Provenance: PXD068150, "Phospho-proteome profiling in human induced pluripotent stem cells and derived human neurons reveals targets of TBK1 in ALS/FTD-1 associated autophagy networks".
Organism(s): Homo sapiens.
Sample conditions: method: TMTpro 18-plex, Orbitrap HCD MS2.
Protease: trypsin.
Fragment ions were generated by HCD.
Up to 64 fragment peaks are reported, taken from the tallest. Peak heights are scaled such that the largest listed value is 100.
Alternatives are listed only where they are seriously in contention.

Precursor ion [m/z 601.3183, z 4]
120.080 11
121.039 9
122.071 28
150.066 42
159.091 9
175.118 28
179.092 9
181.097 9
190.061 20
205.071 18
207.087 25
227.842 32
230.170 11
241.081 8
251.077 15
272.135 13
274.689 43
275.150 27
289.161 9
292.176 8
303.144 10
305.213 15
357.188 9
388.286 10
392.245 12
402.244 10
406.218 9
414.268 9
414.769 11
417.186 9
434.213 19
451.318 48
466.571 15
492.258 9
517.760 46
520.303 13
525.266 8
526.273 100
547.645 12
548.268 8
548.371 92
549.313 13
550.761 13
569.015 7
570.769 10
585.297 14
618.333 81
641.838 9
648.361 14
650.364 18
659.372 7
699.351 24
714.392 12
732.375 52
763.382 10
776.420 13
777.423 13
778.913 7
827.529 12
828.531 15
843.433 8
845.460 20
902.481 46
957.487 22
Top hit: (tmtpro)-RRS(ph)AQWLDQEEAPK(tmtpro) - 99%
Modified residues: a TMTpro tag on the N-terminus, phosphorylation on S3 and a TMTpro tag on K14
Theoretical neutral mass: 2401.2401 Da
Mass error: +1.7 ppm
Backbone bonds with an ion: 7 of 13
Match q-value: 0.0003
Source protein: Histone-lysine N-methyltransferase SETMAR (SETMAR, Q53H47)
Protein positions: 506-519
Neutral mass: 2401.244 Da
Fragment assignments:
120.080 11 ?
121.039 9 ?
122.071 28 ?
150.066 42 ?
159.091 9 immonium W
175.118 28 ?
179.092 9 ?
181.097 9 ?
190.061 20 ?
205.071 18 ?
207.087 25 ?
227.842 32 ?
230.170 11 ?
241.081 8 ?
251.077 15 ?
272.135 13 ?
274.689 43 y2++
275.150 27 ?
289.161 9 ?
292.176 8 ?
303.144 10 ?
305.213 15 intact tag
357.188 9 ?
388.286 10 ?
392.245 12 ?
402.244 10 ?
406.218 9 ?
414.268 9 ?
414.769 11 ?
417.186 9 ?
434.213 19 ?
451.318 48 y1+
466.571 15 b8+++
492.258 9 b5++
517.760 46 ?
520.303 13 ?
525.266 8 ?
526.273 100 ?
547.645 12 ?
548.268 8 ?
548.371 92 y2+
549.313 13 ?
550.761 13 ?
569.015 7 ?
570.769 10 ?
585.297 14 b6++
618.333 81 ?
641.838 9 b7++
648.361 14 ?
650.364 18 b8-H3PO4++
659.372 7 ?
699.351 24 b8++
714.392 12 b9-H3PO4++
732.375 52 ?
763.382 10 b9++
776.420 13 ?
777.423 13 ?
778.913 7 b10-H3PO4++
827.529 12 ?
828.531 15 ?
843.433 8 b11-H3PO4++
845.460 20 ?
902.481 46 ?
957.487 22 ?